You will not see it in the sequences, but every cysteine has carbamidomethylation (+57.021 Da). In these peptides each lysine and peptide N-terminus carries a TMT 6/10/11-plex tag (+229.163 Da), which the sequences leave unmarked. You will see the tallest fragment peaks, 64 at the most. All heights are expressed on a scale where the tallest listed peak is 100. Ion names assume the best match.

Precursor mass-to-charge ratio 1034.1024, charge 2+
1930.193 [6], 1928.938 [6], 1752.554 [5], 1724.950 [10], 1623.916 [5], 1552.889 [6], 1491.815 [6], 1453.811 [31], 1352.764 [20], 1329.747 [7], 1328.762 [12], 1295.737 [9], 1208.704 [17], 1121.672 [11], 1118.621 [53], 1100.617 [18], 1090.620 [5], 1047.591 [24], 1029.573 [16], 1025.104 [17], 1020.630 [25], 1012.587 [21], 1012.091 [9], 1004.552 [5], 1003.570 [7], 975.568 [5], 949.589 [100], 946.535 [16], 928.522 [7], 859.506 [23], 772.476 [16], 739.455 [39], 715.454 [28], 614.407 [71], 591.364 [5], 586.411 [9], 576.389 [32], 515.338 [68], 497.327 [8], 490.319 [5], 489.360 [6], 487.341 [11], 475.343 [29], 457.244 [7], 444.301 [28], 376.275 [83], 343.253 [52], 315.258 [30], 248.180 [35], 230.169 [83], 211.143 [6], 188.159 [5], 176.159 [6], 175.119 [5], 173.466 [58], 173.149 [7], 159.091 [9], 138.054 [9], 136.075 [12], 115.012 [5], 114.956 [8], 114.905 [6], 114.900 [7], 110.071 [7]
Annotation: {"y1": 376.28, "y2": 475.34, "y3": 576.39, "y4": 739.46, "y6": 949.59, "y7": 1020.63, "y8": 1121.67, "y9": 1208.70, "y10": 1295.74, "y11": 1352.76, "y12": 1453.81, "y13": 1552.89, "y14": 1623.92, "y15": 1724.95, "b1": 343.25, "b2": 444.30, "b3": 515.34, "b4": 614.41, "b5": 715.45, "b6": 772.48, "b7": 859.51, "b8": 946.54, "b9": 1047.59, "b10": 1118.62, "b12": 1328.76, "b13": 1491.82, "b3-H2O": 497.33, "b8-H2O": 928.52, "b9-H2O": 1029.57, "b10-H2O": 1100.62, "a1": 315.26, "a3": 487.34, "a4": 586.41, "parent-H2O²⁺": 1025.10, "int(PI)": 211.14, "imm Y": 136.08, "cleaved tag": 230.17}
Sequences that fit:
  ITAVTGSSTAPIYTVK (0.99)
Mods: only the fixed ones
Source protein: Tudor domain-containing protein (CTHT_0042500, G0SAJ4)
Precursor neutral mass: 2066.190 Da

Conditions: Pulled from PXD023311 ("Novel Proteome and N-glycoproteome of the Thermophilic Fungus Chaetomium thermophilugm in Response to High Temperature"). Biological source: Thermochaetoides thermophila. Sample details: strain: CGMCC 3.17990; material: mycelium; medium: CCM medium; time: 3 days growth; temperature: 30, 50 and 55 °C mixed in one TMT set; fraction: 9. Digested with trypsin. Note that the data were acquired on Q Exactive Plus with HCD fragmentation.